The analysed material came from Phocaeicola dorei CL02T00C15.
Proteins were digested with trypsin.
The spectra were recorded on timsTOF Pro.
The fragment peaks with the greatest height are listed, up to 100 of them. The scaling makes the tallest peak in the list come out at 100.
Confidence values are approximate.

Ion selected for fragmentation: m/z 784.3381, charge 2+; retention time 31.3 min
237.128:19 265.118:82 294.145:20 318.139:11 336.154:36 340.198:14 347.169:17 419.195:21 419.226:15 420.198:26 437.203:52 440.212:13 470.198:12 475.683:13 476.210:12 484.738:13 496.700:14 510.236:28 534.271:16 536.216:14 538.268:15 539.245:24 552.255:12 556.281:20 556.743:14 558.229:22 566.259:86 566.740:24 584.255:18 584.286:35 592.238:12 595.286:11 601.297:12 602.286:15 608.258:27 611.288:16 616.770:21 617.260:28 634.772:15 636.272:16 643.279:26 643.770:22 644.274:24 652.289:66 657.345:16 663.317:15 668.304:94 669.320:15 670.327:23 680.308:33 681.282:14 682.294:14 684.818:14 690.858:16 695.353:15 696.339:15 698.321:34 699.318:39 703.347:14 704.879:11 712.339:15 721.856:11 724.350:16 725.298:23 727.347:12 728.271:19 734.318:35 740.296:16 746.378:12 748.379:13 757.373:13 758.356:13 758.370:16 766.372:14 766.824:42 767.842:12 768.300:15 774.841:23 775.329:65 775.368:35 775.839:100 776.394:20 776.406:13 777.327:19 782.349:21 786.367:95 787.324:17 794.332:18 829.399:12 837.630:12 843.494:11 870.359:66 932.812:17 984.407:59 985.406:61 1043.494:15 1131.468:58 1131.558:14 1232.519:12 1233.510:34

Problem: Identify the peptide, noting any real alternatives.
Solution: TYATFNSDGTYN(deam)GR
Chance of being right: 0.90

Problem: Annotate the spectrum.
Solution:
m/z 237.13: a2
m/z 265.12: b2
m/z 318.14: b3-18
m/z 336.15: b3
m/z 347.17: y3
m/z 419.20: b4-18
m/z 437.20: b4
m/z 510.24: y4
m/z 566.26: b5-18
m/z 608.26: y11-17^2+
m/z 611.29: y5
m/z 616.77: y11^2+
m/z 643.28: y12-18^2+
m/z 643.77: y12-17^2+
m/z 644.27: y12-17^2+ isotope
m/z 652.29: y12^2+
m/z 668.30: y6
m/z 670.33: a6
m/z 680.31: b6-18
m/z 681.28: b6-17
m/z 698.32: b6
m/z 725.30: y13-17^2+
m/z 775.33: p-18^2+
m/z 775.84: p-17^2+
m/z 870.36: y8
m/z 984.41: y9
m/z 985.41: y9 isotope
m/z 1131.47: y10
m/z 1232.52: y11

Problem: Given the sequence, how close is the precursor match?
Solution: The mass error is +1.9 ppm, as the calculated m/z is 784.3366.

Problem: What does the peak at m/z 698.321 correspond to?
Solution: The ion b6 accounts for m/z 698.321: the first 6 residues (TYATFN), charge 1+.

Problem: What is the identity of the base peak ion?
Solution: The ion at m/z 775.839 is p-17^2+, corresponding to the whole peptide after loss of ammonia.

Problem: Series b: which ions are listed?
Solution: b2, b3, b4 and b6.